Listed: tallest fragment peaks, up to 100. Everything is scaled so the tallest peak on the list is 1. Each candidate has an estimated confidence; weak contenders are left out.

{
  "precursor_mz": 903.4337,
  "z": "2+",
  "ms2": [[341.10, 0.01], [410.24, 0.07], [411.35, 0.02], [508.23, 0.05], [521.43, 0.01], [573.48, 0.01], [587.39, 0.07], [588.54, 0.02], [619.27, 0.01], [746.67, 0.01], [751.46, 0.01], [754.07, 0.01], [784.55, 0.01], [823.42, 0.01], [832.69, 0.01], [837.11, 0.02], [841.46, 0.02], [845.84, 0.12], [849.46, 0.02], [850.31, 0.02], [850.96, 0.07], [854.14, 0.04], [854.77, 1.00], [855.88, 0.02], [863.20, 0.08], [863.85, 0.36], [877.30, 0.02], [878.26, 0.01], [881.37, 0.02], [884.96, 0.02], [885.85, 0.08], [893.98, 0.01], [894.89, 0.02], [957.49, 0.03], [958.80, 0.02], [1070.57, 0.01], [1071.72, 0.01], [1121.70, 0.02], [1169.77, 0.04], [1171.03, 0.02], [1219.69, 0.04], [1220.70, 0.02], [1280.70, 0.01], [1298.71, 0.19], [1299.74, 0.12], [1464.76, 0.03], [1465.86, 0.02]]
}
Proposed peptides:
#1 TRLSEPGTDLVEPS(+79.97)PK (90%)
Mods: phosphorylation on S14; Chemical formula: C74H125N20O30P; Monoisotopic mass: 1804.8608 Da; Intensity explained: 62%; Organism: Mus musculus; Precursor neutral mass: 1804.853 Da; Stretches of unproven order: T1-E5, P6-D9, P13-K16
Annotation: 508.23 = y4+; 849.46 = y7+; 1219.69 = y11+; 587.39 = b5+; 957.49 = b9+; 1070.57 = b10+; 1169.77 = b11+; 1298.71 = b12+; 410.24 = y4-H3PO4+; 751.46 = y7-H3PO4+; 1121.70 = y11-H3PO4+; 1464.76 = b14-H3PO4+; 854.77 = p-H3PO4++; 588.54 = b5+ M+1; 1071.72 = b10+ M+1; 1220.70 = y11+ M+1; 1299.74 = b12+ M+1; 1465.86 = b14-H3PO4+ M+1

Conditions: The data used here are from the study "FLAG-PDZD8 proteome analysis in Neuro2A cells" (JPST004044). Organism of origin: Mus musculus. FLAG immunopurification from whole cell extracts, SDS-PAGE with silver staining, shotgun LC-MS/MS on an LTQ Orbitrap. Sample conditions: strain: Neuro2A; material: cells; extract: FLAG immunoprecipitate. enzyme=trypsin. MS instrument: LTQ Orbitrap. Expect fragment mass errors of up to 0.5 m/z.